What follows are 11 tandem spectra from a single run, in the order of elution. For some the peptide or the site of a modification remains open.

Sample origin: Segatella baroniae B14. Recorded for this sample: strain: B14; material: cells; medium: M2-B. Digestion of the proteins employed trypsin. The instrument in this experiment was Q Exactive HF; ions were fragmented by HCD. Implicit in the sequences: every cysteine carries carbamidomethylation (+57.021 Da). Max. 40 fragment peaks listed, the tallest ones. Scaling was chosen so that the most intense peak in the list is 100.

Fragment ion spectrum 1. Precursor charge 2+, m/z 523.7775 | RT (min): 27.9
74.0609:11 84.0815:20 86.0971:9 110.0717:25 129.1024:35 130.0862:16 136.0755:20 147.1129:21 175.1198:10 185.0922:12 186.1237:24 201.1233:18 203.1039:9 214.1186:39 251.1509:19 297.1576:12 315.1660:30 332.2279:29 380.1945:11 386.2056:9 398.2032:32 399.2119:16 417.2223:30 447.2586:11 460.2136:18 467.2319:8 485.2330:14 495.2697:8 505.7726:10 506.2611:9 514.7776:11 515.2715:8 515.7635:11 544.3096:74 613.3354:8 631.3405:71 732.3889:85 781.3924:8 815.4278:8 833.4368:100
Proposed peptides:
1. GGVTTSPDGKK (prob. 99%)
Precursor error: +0.1 ppm | Explained intensity: 79% | From protein: Prolyl oligopeptidase family protein (PBR_2222, D8DWZ4) | Position in protein: 26-36
Fragment ions:
imm(T) 74.0609
imm(K-NH3) 84.0815
y1-H2O 129.1024
y1-NH3 130.0862
y1 147.1129
SP internal 185.0922
a3 186.1237
VT internal 201.1233
TT internal 203.1039
b3 214.1186
b4-H2O 297.1576
b4 315.1660
y3 332.2279
b5-H2O 398.2032
y8^2 417.2223
y4 447.2586
b6-H2O 485.2330
y10^2 495.2697
prec-H2O^2 514.7776
y5 544.3096
y6-H2O 613.3354
y6 631.3405
y7 732.3889
y8-H2O 815.4278
y8 833.4368

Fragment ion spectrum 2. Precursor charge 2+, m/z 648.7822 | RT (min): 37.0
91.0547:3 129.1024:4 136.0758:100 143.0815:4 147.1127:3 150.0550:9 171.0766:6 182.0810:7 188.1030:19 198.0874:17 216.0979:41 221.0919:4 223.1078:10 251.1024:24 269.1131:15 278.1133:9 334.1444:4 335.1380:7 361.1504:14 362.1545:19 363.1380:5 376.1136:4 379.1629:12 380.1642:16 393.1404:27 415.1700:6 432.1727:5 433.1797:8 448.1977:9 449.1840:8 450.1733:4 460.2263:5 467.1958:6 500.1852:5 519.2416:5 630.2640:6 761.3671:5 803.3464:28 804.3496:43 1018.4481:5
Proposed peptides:
1. YNDVPMDNNGR selected as M+2 (prob. 60%)
Fragment ions:
imm(Y) 136.0758
b2 278.1133
b3-NH3 376.1136
b3 393.1404
y4 460.2263
y7 803.3464
y7 isotope 804.3496

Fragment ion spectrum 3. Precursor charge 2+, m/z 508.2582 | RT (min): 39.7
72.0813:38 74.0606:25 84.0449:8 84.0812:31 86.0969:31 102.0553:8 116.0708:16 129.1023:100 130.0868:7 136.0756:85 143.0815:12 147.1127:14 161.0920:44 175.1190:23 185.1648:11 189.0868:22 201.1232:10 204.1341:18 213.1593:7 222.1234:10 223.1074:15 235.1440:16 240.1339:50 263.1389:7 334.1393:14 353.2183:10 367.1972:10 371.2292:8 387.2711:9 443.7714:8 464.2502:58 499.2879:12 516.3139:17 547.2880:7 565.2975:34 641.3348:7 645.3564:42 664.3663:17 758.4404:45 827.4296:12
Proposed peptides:
1. TSYVTPYGK (prob. 99%)
Precursor error: -0.4 ppm | Explained intensity: 62% | From protein: alpha-L-rhamnosidase (PBR_1225, D8DV25) | Position in protein: 848-856
Fragment ions:
imm(V) 72.0813
a1 74.0606
imm(K-NH3) 84.0812
y1-H2O 129.1023
y1-NH3 130.0868
imm(Y) 136.0756
y1 147.1127
a2 161.0920
b2 189.0868
VT internal 201.1232
y2 204.1341
YV-CO internal 235.1440
YV internal 263.1389
b3-H2O 334.1393
y3 367.1972
y4 464.2502
y5-H2O 547.2880
y5 565.2975
y6 664.3663
y7 827.4296

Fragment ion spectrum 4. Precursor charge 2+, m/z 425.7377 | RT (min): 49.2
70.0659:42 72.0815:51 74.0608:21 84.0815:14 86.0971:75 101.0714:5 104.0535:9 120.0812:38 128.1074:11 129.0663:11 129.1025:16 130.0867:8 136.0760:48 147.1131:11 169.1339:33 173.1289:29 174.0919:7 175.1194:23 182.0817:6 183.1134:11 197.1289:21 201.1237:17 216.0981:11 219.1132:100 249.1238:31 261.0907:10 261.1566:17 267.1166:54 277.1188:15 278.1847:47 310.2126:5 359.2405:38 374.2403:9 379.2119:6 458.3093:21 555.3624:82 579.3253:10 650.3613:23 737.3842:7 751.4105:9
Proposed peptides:
1. YMPVIAR selected as M+1 (prob. 95%)
Explained intensity: 55% | From protein: Uncharacterized protein (PBR_2277, D8DYL9) | Position in protein: 271-277
Fragment ions:
imm(P) 70.0659
imm(V) 72.0815
imm(L/I) 86.0971
imm(M) 104.0535
imm(Y) 136.0760
PV-CO internal 169.1339
y1 175.1194
PV internal 197.1289
a2 267.1166
y5^2 278.1847
PVI internal 310.2126
y3 359.2405
y4 458.3093
y5 555.3624

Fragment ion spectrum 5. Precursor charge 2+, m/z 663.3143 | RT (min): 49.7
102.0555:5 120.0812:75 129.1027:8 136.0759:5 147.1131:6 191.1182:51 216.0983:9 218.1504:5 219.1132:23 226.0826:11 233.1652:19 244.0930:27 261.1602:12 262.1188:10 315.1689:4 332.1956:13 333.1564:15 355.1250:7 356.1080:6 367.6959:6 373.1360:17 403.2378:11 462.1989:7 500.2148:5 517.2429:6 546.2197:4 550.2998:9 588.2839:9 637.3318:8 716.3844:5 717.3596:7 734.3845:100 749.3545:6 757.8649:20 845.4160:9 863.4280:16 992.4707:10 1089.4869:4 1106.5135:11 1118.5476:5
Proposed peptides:
1. AFNEEPSFANAK selected as M+1 (prob. 99%)
Explained intensity: 82% | From protein: starch synthase (PBR_1937, D8DWA9) | Position in protein: 176-187
Fragment ions:
imm(E) 102.0555
imm(F) 120.0812
y1-H2O 129.1027
y1 147.1131
a2 191.1182
NE-CO internal 216.0983
y2 218.1504
b2 219.1132
NE-H2O internal 226.0826
NE internal 244.0930
FN internal 262.1188
y3-NH3 315.1689
y3 332.1956
b3 333.1564
NEE-H2O internal 355.1250
y7^2 367.6959
NEE internal 373.1360
b4 462.1989
PSFAN internal 517.2429
y5 550.2998
y6 637.3318
y7-NH3 717.3596
y7 734.3845
y8-H2O 845.4160
y8 863.4280
y9 992.4707
y10-NH3 1089.4869
y10 1106.5135

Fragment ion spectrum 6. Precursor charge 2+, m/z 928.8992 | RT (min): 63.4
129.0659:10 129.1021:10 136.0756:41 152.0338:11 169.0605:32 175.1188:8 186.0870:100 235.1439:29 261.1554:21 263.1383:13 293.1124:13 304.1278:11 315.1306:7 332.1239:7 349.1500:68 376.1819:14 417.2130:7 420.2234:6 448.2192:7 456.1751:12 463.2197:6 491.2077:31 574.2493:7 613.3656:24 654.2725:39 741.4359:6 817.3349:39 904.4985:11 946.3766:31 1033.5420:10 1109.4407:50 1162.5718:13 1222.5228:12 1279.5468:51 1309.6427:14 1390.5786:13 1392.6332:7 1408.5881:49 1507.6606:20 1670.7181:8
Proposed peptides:
1. GQYVEGLYEYYDDNK selected as M+1 (prob. 99%)
Explained intensity: 83% | From protein: Uncharacterized protein (PBR_0146, D8DXW1) | Position in protein: 185-199
Fragment ions:
y1-H2O 129.1021
imm(Y) 136.0756
b2-NH3 169.0605
b2 186.0870
YV-CO internal 235.1439
y2 261.1554
YV internal 263.1383
YE internal 293.1124
b3-NH3 332.1239
b3 349.1500
y3 376.1819
a4 420.2234
b4 448.2192
YEY internal 456.1751
EGLY internal 463.2197
y4 491.2077
y5 654.2725
y6 817.3349
y7 946.3766
y8 1109.4407
y9 1222.5228
y10 1279.5468
y11-H2O 1390.5786
y11 1408.5881
y12 1507.6606
y13 1670.7181

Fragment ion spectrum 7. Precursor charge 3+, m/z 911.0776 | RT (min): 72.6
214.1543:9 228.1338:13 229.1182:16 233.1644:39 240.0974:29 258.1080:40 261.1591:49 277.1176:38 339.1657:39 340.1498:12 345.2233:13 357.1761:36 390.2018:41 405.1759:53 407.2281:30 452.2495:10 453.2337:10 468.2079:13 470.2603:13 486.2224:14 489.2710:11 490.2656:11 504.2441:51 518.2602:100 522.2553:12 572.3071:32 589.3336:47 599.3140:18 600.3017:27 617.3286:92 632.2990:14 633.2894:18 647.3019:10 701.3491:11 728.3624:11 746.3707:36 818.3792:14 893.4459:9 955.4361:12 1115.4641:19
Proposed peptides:
1. QLWNSNELTTDEAICHWGDDGIR selected as M+1 (prob. 50%)
Fragment ions:
a2 214.1543
y3 345.2233
y6 632.2990
y7 818.3792
y8 955.4361
y9 1115.4641

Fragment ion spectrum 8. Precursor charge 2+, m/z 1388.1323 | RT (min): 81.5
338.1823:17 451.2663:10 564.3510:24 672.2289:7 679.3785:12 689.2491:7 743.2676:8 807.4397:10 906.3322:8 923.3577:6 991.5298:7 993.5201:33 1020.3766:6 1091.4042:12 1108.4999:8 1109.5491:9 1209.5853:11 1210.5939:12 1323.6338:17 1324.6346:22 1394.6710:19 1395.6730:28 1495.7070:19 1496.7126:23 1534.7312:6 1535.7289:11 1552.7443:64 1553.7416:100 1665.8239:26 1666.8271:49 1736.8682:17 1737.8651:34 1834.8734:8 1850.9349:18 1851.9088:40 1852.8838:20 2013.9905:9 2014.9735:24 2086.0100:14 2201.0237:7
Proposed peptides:
1. WGENSDAYNALGTANTDWQDLIYR selected as M+2 (prob. 85%)
2. WGENSDAYN[+0.9840]ALGTANTDWQDLIYR selected as M+1 (prob. 15%)
Either deamidation, or the instrument picked a heavier isotope.
Explained intensity: 82% | From protein: Outer membrane protein (PBR_0332, D8DXY3) | Position in protein: 278-301
Fragment ions for the first candidate:
y2 338.1823
y3 451.2663
y4 564.3510
b6-NH3 672.2289
y5 679.3785
b6 689.2491
b7-NH3 743.2676
y6 807.4397
b8-NH3 906.3322
b8 923.3577
y7 993.5201
b9-NH3 1020.3766
b10-NH3 1091.4042
y9 1209.5853
y9 isotope 1210.5939
y10 1323.6338
y10 isotope 1324.6346
y11 1394.6710
y11 isotope 1395.6730
y12 1495.7070
y12 isotope 1496.7126
y13-H2O 1534.7312
y13-NH3 1535.7289
y13 1552.7443
y13 isotope 1553.7416
y14 1665.8239
y14 isotope 1666.8271
y15 1736.8682
y15 isotope 1737.8651
y16 1850.9349
y17 2013.9905

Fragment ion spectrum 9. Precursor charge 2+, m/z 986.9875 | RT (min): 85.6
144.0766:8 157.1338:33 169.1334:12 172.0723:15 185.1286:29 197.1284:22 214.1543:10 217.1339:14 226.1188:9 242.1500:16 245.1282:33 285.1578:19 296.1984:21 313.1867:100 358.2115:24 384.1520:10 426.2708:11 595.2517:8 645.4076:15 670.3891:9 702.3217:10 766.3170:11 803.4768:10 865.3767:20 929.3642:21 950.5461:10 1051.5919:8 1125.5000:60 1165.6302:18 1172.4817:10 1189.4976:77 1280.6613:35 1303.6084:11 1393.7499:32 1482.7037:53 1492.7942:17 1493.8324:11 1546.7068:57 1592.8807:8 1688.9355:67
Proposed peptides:
1. AIQLPFLPYYGM[+15.9949]WDNK selected as M+1 (prob. 75%)
2. AIQLPFLPYYGMW[+15.9949]DNK selected as M+1 (prob. 15%)
The site of the modification is ambiguous.
From protein: Carboxy-processing protease (PBR_0012, D8DXI2) | Position in protein: 178-193
Fragment ions for the first candidate:
a2 157.1338
b2 185.1286
b3 313.1867
LPF internal 358.2115
YYG internal 384.1520
b4 426.2708
y9^2 595.2517
b6 670.3891
y6-CH4SO 702.3217
y6 766.3170
y9-CH4SO 1125.5000
y9 1189.4976
y12-CH4SO 1482.7037
y12 1546.7068

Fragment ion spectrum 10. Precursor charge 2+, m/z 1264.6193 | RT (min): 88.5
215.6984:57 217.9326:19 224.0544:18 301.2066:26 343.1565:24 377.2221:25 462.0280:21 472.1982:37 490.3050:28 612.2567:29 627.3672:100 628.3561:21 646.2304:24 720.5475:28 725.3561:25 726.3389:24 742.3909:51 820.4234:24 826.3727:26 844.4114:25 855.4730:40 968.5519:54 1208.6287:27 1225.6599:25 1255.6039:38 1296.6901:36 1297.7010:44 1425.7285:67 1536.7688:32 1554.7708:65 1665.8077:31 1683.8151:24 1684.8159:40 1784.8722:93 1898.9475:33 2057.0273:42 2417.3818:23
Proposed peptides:
1. DLNEGTLTEEEAQELIDHLVMK selected as M+1 (prob. 99%)
Explained intensity: 73% | From protein: Formate acetyltransferase (pflB, D8E078) | Position in protein: 285-306
Fragment ions:
b3 343.1565
y3 377.2221
b4 472.1982
y4 490.3050
b6-H2O 612.2567
y5 627.3672
b7-H2O 725.3561
b7-NH3 726.3389
y6 742.3909
b8 844.4114
y7 855.4730
y8 968.5519
y10-NH3 1208.6287
y10 1225.6599
prec-NH3^2 1255.6039
y11 1296.6901
y11 isotope 1297.7010
y12 1425.7285
y13-H2O 1536.7688
y13 1554.7708
y14-H2O 1665.8077
y14 1683.8151
y14 isotope 1684.8159
y15 1784.8722

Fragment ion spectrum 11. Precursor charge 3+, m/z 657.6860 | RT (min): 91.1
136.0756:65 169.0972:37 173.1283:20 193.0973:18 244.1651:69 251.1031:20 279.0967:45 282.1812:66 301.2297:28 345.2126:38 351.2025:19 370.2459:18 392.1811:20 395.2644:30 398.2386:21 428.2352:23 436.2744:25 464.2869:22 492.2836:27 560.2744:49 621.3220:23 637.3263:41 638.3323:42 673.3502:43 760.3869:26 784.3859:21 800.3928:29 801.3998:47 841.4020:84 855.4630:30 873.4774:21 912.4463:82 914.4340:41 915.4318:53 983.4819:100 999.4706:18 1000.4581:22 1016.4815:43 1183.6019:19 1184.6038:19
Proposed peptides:
1. YDIPALLSIAAGYEFTPK selected as M+2 (prob. 99%)
Explained intensity: 62% | From protein: Outer membrane protein transport protein (Ompp1/fadl/todx) (PBR_1255, D8DTK4) | Position in protein: 276-293
Fragment ions:
imm(Y) 136.0756
PA internal 169.0972
y2 244.1651
a2 251.1031
b2 279.0967
IPA internal 282.1812
y3 345.2126
b3 392.1811
IPAL internal 395.2644
y4 492.2836
b5 560.2744
y5 621.3220
b6 673.3502
y6 784.3859
y7 841.4020
b8-H2O 855.4630
b8 873.4774
y8 912.4463
y9 983.4819
y11 1183.6019
y11 isotope 1184.6038